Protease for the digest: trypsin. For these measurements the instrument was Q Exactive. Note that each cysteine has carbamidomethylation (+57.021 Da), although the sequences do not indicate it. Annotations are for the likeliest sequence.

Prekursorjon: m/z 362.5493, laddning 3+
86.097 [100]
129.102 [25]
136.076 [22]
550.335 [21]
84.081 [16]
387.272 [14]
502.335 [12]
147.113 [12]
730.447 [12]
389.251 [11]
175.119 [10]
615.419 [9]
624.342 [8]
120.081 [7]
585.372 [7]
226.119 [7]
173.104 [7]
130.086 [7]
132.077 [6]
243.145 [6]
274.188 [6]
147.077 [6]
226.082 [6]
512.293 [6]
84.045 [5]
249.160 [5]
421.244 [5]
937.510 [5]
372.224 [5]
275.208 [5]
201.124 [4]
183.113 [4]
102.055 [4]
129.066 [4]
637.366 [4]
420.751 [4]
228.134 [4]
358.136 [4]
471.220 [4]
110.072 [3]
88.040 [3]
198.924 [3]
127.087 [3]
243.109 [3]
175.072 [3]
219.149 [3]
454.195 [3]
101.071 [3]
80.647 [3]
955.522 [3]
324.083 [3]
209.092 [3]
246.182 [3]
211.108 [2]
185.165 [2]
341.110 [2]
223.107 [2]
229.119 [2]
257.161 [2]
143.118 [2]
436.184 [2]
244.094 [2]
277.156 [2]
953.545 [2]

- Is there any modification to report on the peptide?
  No reportable modification.

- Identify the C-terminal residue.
  That is lysine (K).

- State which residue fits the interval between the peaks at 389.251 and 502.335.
  The two peaks differ by 113.084; this matches leucine or isoleucine (L/I), residue mass 113.084.

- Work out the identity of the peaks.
  imm. L/I (86.097); y1-H2O (129.102); imm. K-NH3 (84.081); y4 (502.335); y1 (147.113); y6 (730.447); y3 (389.251); y5 (615.419); y1-NH3 (130.086); internal NK (243.145); imm. Q-NH3 (84.045); y7-NH3++ (421.244); y3-NH3 (372.224); y2 (275.208); internal DL-CO (201.124); y7-H2O++ (420.751); b2 (228.134); internal NQD (358.136); b4 (471.220); imm. D (88.040); internal NQ (243.109); b4-NH3 (454.195); imm. Q (101.071); y8-NH3 (955.522); b2-NH3 (211.108); internal DL (229.119); internal QD (244.094)

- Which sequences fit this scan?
  LNQDLLNKK (confidence 0.99)

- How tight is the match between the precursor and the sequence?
  Calculation gives m/z 362.5486, hence an error of +1.9 ppm.